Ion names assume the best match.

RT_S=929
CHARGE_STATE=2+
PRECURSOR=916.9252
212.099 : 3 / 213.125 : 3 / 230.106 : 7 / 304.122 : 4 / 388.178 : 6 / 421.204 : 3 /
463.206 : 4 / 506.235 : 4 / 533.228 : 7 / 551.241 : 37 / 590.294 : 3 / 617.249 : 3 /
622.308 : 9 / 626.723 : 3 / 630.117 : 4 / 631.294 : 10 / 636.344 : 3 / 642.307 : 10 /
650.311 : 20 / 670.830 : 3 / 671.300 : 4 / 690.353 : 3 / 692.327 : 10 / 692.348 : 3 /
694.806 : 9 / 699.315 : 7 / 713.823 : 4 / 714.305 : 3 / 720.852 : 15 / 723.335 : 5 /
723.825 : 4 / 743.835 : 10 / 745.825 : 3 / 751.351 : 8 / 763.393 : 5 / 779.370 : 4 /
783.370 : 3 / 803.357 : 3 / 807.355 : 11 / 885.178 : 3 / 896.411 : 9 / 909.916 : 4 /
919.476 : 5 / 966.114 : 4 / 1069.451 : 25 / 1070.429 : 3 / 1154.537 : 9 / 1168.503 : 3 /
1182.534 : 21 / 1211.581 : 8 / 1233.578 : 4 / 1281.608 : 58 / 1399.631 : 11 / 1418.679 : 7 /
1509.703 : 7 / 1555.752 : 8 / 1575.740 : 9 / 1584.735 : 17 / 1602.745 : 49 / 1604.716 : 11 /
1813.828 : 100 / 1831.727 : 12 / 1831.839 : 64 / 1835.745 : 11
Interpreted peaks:
- 421.204: internal VYGT
- 506.235: b4
- 692.327: b6
- 713.823: b12-H2O++
- 751.351: b13++
- 807.355: b7
- 1069.451: b9
- 1154.537: a10
- 1182.534: b10
- 1281.608: b11
- 1584.735: b14-H2O
- 1602.745: b14
Possible sequences:
- GREYSVDFDIVYGTPD, 90%
PTMs: none | Chemical formula: C82H117N19O29 | Theoretical neutral mass: 1831.8265 Da | Mass error: +5.1 ppm | Bonds covered: 8 of 15 | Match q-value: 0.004 | Measured neutral mass: 1831.836 Da | Cleavage: one end was not made by the enzyme

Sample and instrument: Enzyme used for proteolysis: trypsin. Tandem mass spectra were obtained on timsTOF Pro by means of CID fragmentation.